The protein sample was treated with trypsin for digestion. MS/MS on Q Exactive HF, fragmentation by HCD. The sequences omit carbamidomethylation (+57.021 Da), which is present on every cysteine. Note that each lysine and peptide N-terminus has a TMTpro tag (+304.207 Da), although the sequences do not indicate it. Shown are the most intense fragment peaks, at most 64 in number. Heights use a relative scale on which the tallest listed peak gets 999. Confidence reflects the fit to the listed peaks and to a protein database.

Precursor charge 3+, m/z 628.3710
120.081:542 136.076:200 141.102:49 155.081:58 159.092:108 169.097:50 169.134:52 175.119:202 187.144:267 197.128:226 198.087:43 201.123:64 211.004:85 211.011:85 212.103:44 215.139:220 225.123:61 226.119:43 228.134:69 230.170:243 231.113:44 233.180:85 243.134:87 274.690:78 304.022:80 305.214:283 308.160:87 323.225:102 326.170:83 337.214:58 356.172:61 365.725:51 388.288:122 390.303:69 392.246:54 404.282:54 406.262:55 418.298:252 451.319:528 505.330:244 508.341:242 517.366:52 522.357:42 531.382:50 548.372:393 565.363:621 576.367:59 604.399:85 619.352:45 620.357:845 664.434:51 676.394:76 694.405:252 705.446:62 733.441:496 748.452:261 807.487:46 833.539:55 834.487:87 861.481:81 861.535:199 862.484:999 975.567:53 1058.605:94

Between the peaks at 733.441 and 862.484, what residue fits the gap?
gap=129.043; residue=glutamate (E); residue mass=129.043

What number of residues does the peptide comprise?
It has 12 residues.

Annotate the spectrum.
m/z 187.144: int IT-CO
m/z 197.128: int IT-H2O
m/z 215.139: int IT
m/z 225.123: int LE-H2O
m/z 243.134: int LE
m/z 305.214: tag ion
m/z 390.303: a1
m/z 418.298: b1
m/z 451.319: y1
m/z 505.330: b2
m/z 508.341: y2
m/z 565.363: y3
m/z 620.357: b3
m/z 676.394: y4-H2O
m/z 694.405: y4
m/z 705.446: a4
m/z 733.441: b4
m/z 807.487: y5
m/z 834.487: a5
m/z 862.484: b5
m/z 975.567: b6
m/z 1058.605: b7-H2O

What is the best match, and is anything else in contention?
LSDLEITLEGGK
Conf.: 99%
Lower-ranked matches: n/a